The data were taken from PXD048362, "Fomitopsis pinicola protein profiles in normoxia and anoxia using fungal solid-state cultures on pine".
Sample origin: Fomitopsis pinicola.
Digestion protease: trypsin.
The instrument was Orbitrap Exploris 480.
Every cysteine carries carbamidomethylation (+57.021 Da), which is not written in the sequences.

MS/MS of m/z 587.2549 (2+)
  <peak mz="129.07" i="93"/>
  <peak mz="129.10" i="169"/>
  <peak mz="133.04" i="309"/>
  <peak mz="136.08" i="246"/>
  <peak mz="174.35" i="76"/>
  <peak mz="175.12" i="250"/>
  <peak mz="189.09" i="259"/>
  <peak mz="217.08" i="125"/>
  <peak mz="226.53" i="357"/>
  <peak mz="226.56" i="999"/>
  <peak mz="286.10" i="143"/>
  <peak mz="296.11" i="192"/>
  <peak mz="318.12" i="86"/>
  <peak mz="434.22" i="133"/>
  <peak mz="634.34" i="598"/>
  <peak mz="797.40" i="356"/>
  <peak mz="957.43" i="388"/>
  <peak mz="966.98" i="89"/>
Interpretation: SECYSLVCR (99%)
Mods: only the fixed ones
Formula: C47H76N14O17S2
Calculated mass: 1172.4954 Da
Mass error: -0.2 ppm
Bond coverage: 5 of 8
Fragment ions: {"y(5)": 634.34, "y(7)": 957.43, "y(6)": 797.40, "imm. C(cam)": 133.04, "a(2)": 189.09, "y(1)": 175.12, "imm. Y": 136.08, "y(3)": 434.22, "b(2)": 217.08, "y(2)-NH3": 318.12}